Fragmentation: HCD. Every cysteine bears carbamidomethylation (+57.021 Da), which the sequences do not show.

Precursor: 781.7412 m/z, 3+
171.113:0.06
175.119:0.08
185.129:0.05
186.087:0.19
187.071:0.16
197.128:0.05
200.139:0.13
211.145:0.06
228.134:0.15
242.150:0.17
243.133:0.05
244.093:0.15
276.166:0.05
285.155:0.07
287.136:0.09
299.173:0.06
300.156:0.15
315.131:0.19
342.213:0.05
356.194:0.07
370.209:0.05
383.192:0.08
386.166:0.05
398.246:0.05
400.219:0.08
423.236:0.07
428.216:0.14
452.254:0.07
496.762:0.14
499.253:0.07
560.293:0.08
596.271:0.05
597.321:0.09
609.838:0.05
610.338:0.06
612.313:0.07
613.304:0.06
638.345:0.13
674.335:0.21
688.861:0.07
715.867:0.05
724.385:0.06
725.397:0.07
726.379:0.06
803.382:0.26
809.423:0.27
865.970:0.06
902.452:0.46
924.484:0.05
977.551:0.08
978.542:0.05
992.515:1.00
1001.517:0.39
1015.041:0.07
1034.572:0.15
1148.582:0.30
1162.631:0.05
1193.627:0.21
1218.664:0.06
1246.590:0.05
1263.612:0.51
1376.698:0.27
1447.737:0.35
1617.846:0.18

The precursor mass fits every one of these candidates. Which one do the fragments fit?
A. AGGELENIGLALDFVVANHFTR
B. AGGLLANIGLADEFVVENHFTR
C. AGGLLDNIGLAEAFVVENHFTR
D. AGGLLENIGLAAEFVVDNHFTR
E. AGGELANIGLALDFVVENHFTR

E
For the b and y ions, the match counts are 9 for A, 11 for B, 11 for C, 8 for D and 23 for E.

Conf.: 99%
Interpreted peaks: internal-IG = 171.113, y1 = 175.119, internal-LA = 185.129, b3 = 186.087, internal-GE = 187.071, internal-NI-CO = 200.139, internal-NI = 228.134, internal-GLA = 242.150, internal-EL = 243.133, internal-EN = 244.093, y2 = 276.166, internal-NIG = 285.155, a4 = 287.136, internal-LAN = 299.173, internal-GEL = 300.156, b4 = 315.131, internal-ANIG = 356.194, a5 = 400.219, y3 = 423.236, b5 = 428.216, b6 = 499.253, y4 = 560.293, b7-NH3 = 596.271, b7 = 613.304, y5 = 674.335, y11^2+ = 688.861, y12-NH3^2+ = 715.867, b8 = 726.379, y6 = 803.382, y14^2+ = 809.423, y15^2+ = 865.970, y7 = 902.452, y8 = 1001.517, y18^2+ = 1015.041, y9 = 1148.582, y10-NH3 = 1246.590, y10 = 1263.612, y11 = 1376.698, y12 = 1447.737, y14 = 1617.846